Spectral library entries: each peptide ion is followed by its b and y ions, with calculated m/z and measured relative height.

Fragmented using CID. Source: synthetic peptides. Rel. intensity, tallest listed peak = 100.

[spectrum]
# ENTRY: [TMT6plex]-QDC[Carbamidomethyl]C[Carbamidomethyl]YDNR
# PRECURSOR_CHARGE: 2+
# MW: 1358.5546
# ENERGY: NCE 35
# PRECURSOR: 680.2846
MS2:
289.162 , 51 = y2; 358.229 , 6 = b1; 404.189 , 1 = y3; 473.256 , 34 = b2; 567.252 , 2 = y4; 633.286 , 5 = b3
727.283 , 1 = y5; 793.317 , 7 = b4; 887.313 , 28 = y6; 956.380 , 7 = b5; 1002.340 , 7 = y7; 1071.407 , 100 = b6
1185.450 , 5 = b7

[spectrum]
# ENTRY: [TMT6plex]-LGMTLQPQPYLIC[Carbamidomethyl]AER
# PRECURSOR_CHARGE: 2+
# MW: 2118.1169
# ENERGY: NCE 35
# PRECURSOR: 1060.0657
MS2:
343.254 , 5 = b1; 375.199 , 1 = y3; 400.276 , 7 = b2; 531.316 , 12 = b3; 535.229 , 4 = y4; 632.364 , 18 = b4
648.313 , 7 = y5; 687.845 , 1 = y11++; 744.387 , 3 = y12++; 745.448 , 22 = b5; 761.397 , 5 = y6; 794.911 , 1 = y13++
860.431 , 3 = y14++; 873.507 , 75 = b6; 888.942 , 3 = y15++; 924.461 , 6 = y7; 970.559 , 3 = b7; 1021.514 , 24 = y8
1098.618 , 16 = b8; 1149.572 , 4 = y9; 1195.671 , 1 = b9; 1246.625 , 100 = y10; 1358.734 , 9 = b10; 1374.683 , 14 = y11
1471.818 , 3 = b11; 1487.767 , 12 = y12; 1584.902 , 4 = b12; 1588.815 , 8 = y13; 1719.856 , 3 = y14; 1744.933 , 3 = b13
1776.877 , 9 = y15; 1945.012 , 6 = b15

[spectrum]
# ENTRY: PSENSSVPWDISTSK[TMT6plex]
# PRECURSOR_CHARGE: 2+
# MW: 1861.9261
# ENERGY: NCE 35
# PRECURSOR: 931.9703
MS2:
314.135 , 1 = b3; 376.276 , 5 = y1; 428.178 , 5 = b4; 463.308 , 2 = y2; 515.210 , 6 = b5; 564.355 , 2 = y3
602.242 , 1 = b6; 631.353 , 1 = y9++; 651.387 , 9 = y4; 701.310 , 7 = b7; 764.472 , 8 = y5; 775.407 , 1 = y12++
798.363 , 1 = b8; 839.928 , 1 = y13++; 879.498 , 6 = y6; 883.444 , 3 = y14++; 984.442 , 1 = b9; 1065.578 , 1 = y7
1099.469 , 4 = b10; 1162.631 , 100 = y8; 1212.553 , 2 = b11; 1261.699 , 4 = y9; 1348.731 , 3 = y10; 1487.665 , 1 = b14

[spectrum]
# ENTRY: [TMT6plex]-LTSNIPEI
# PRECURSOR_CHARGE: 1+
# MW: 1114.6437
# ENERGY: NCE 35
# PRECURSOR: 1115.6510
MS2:
343.254 , 2 = b1; 444.302 , 3 = b2; 531.334 , 4 = b3; 645.377 , 53 = b4; 758.461 , 100 = b5; 855.514 , 1 = b6
984.556 , 14 = b7

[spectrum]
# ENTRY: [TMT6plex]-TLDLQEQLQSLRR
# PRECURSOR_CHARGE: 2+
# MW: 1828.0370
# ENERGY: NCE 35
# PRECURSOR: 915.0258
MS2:
331.220 , 5 = y2; 444.304 , 11 = y3; 515.294 , 5 = y8++; 531.336 , 3 = y4; 559.329 , 100 = b3; 635.865 , 74 = y10++
672.413 , 10 = b4; 693.377 , 10 = y11++; 749.919 , 5 = y12++; 772.479 , 5 = y6; 800.472 , 16 = b5; 827.970 , 48 = b12++
900.537 , 15 = y7; 929.514 , 18 = b6; 1029.580 , 2 = y8; 1057.573 , 10 = b7; 1157.639 , 2 = y9; 1170.657 , 7 = b8
1270.723 , 51 = y10; 1298.715 , 8 = b9; 1385.750 , 5 = y11; 1498.834 , 7 = y12; 1654.932 , 33 = b12

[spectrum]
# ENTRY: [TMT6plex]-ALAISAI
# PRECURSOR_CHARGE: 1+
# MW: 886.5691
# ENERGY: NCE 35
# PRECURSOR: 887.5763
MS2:
301.207 , 12 = b1; 414.291 , 31 = b2; 485.328 , 89 = b3; 587.376 , 1 = y6; 598.413 , 100 = b4; 685.445 , 73 = b5
756.482 , 80 = b6

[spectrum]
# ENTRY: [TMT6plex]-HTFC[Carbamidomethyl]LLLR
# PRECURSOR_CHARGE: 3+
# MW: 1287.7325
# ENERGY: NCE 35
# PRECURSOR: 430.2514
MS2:
175.119 , 6 = y1; 184.118 , 2 = b1++; 234.642 , 10 = b2++; 257.689 , 2 = y4++; 288.203 , 14 = y2; 308.176 , 28 = b3++
337.705 , 14 = y5++; 367.229 , 27 = b1; 388.192 , 48 = b4++; 401.287 , 46 = y3; 411.239 , 11 = y6++; 444.734 , 18 = b5++
461.763 , 3 = y7++; 468.277 , 28 = b2; 501.276 , 7 = b6++; 514.371 , 58 = y4; 557.818 , 2 = b7++; 615.345 , 17 = b3
674.402 , 100 = y5; 775.376 , 4 = b4; 821.470 , 4 = y6; 888.460 , 1 = b5

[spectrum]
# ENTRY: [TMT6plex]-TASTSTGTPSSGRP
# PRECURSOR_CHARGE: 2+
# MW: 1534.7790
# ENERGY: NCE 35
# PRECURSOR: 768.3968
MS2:
329.193 , 1 = y3; 331.218 , 16 = b1; 402.255 , 15 = b2; 416.225 , 5 = y4; 473.733 , 3 = y10++; 489.287 , 15 = b3
503.257 , 2 = y5; 524.257 , 2 = y11++; 567.773 , 8 = y12++; 590.335 , 11 = b4; 600.310 , 28 = y6; 677.367 , 17 = b5
701.358 , 4 = y7; 710.865 , 100 = b13++; 758.379 , 9 = y8; 778.414 , 3 = b6; 835.436 , 9 = b7; 859.427 , 8 = y9
936.484 , 45 = b8; 946.459 , 16 = y10; 1033.536 , 2 = b9; 1047.506 , 9 = y11; 1120.568 , 5 = b10; 1134.539 , 19 = y12
1205.576 , 16 = y13; 1207.600 , 6 = b11; 1264.622 , 2 = b12

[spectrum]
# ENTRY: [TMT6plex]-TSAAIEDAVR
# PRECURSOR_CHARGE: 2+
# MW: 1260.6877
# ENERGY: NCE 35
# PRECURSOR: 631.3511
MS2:
274.187 , 2 = y2; 331.218 , 9 = b1; 345.224 , 71 = y3; 418.250 , 7 = b2; 460.251 , 28 = y4; 489.287 , 12 = b3
560.324 , 28 = b4; 589.294 , 5 = y5; 673.408 , 29 = b5; 702.378 , 6 = y6; 773.415 , 12 = y7; 802.451 , 32 = b6
844.452 , 9 = y8; 917.478 , 100 = b7; 931.484 , 24 = y9; 988.515 , 27 = b8; 1087.583 , 17 = b9